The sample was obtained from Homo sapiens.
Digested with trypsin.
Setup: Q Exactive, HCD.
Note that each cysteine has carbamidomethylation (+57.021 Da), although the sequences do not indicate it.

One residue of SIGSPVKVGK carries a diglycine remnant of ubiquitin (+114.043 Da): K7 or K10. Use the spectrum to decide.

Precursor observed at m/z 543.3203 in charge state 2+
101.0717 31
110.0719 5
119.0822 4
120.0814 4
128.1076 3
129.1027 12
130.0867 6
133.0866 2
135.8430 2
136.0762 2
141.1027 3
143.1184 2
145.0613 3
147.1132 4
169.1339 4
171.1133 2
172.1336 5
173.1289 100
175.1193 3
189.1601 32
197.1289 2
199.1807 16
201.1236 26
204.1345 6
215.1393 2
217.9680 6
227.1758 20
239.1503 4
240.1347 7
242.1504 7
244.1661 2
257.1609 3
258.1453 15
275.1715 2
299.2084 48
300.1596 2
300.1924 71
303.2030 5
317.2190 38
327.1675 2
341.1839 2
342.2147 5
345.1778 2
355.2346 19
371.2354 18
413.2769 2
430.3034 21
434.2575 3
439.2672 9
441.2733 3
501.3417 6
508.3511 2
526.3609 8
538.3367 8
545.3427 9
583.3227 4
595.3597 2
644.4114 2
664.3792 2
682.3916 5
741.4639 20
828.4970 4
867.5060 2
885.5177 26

What is seen for y1 at 147.1132, y2 at 204.1345 and y3 at 303.2030 fits K7 and does not fit K10. The peptide is SIGSPVK[GG]VGK, with the modification on K7.

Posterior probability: 0.99
Interpreted peaks: 147.11 y1, 204.13 y2, 303.20 y3, 545.34 y4, 644.41 y5, 741.46 y6, 371.24 y6²⁺, 828.50 y7, 885.52 y8, 201.12 b2, 258.15 b3, 345.18 b4, 129.10 y1-H2O, 130.09 y1-NH3, 867.51 y8-H2O, 434.26 y8-H2O²⁺, 240.13 b3-H2O, 327.17 b4-H2O, 173.13 a2, 341.18 internal-GSPV, 439.27 internal-PVK[GG], 538.34 internal-PVK[GG]V, 595.36 internal-PVK[GG]VG